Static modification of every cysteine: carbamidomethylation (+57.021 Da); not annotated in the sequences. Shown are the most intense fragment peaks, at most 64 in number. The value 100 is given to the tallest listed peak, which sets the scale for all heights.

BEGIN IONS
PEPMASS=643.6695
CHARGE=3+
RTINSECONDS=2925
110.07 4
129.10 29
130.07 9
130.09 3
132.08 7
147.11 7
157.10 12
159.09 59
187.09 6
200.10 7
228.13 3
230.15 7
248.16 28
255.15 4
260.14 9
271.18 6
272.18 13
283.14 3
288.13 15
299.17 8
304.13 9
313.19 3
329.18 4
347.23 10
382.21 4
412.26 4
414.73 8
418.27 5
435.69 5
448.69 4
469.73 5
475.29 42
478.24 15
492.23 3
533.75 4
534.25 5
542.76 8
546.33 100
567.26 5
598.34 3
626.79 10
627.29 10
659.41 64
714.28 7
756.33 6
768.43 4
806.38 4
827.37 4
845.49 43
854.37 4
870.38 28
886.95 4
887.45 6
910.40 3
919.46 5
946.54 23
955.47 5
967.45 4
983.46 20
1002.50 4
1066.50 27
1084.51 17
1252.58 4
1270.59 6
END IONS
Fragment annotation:
y1 +K: 147.11
y2 +T: 248.16
y3 +V: 347.23
y4 +A: 418.27
y5 +G: 475.29
y6 +A: 546.33
y7 +I: 659.41
y8 +W: 845.49
y9 +T: 946.54
y16²⁺: 886.95
b2 +GV: 157.10
b3 +M(+15.99): 304.13
b7: 756.33
b8 +N: 870.38
b8²⁺: 435.69
b9 +I: 983.46
b9²⁺: 492.23
b10 +T: 1084.51
b10²⁺: 542.76
b11 +W: 1270.59
y1-NH3: 130.09
y2-H2O: 230.15
y8-NH3²⁺: 414.73
b8-CH4SO: 806.38
b9-CH4SO: 919.46
b10-H2O: 1066.50
b10-H2O²⁺: 533.75
b10-NH3²⁺: 534.25
b11-H2O: 1252.58
b11-H2O²⁺: 626.79
a2: 129.10
a9: 955.47
AGA internal: 200.10
NI internal: 228.13
TW-CO internal: 260.14
TW internal: 288.13
AGAV internal: 299.17
IAGA internal: 313.19
NIT internal: 329.18
imm H: 110.07
imm W: 159.09
b11-H2O²⁺ 13C: 627.29
y16²⁺ 13C: 887.45
Potential peptides: {"GVM(+15.99)LSHDNITWIAGAVTK": "firm"}
Mods: oxidation on M3 | Theoretical neutral mass: 1927.9826 Da | Source protein: Long-chain-fatty-acid--CoA ligase ACSBG2 (ACSBG2, Q5FVE4) | Residues: 239-256 | Neutral mass: 1927.987 Da | Order not fixed by the main ion series: G1-V2, L4-D7

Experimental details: The sample derives from Homo sapiens. The protein sample was treated with trypsin for digestion. The peptide ions were fragmented by HCD.